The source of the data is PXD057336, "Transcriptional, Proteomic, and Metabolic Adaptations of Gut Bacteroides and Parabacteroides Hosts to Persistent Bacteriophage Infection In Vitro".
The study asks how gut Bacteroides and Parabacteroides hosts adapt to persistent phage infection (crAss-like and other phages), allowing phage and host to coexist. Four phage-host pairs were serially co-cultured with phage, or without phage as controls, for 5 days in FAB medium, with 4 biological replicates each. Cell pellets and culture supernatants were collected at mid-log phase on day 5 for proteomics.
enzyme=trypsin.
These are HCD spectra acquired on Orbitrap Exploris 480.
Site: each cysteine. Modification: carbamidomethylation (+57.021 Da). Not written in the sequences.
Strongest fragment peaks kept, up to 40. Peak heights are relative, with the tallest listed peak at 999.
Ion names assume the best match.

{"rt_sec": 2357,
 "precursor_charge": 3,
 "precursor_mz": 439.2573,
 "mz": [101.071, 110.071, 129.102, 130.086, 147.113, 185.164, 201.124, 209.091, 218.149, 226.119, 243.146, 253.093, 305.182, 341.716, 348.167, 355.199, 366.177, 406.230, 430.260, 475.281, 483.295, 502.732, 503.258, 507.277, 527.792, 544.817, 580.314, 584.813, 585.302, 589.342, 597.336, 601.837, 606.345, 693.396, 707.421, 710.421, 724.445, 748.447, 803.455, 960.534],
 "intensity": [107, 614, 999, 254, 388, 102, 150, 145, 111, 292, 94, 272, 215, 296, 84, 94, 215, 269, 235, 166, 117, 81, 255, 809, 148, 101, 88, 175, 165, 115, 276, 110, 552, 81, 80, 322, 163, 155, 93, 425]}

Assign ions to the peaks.
147.113 y1 +K, 218.149 y2 +A, 305.182 y3 +S, 406.230 y4 +T, 507.277 y5 +T, 606.345 y6 +V, 960.534 y10, 544.817 y11(2+) +K, 601.837 y12(2+) +N, 597.336 b6, 710.421 b7 +I, 129.102 y1-H2O, 130.086 y1-NH3, 201.124 y2-NH3, 580.314 b6-NH3, 693.396 b7-NH3, 243.146 int. NK, 355.199 int. PSGI

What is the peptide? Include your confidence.
LNKPSGIVTTSAK
Certainty: 0.99

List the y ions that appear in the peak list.
y1, y2, y3, y4, y5, y6, y10, y11 and y12.

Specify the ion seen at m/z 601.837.
What appears at m/z 601.837 is y12(2+), namely the last 12 residues (NKPSGIVTTSAK), charge 2+.

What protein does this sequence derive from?
Extracellular exo-alpha-(1->5)-L-arabinofuranosidase (BILFYP9_01627, A0A6N2TQG4, Bacteroides intestinalis), residues 363 to 375 (other genes whose proteins hold it: 2).

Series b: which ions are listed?
b6 and b7.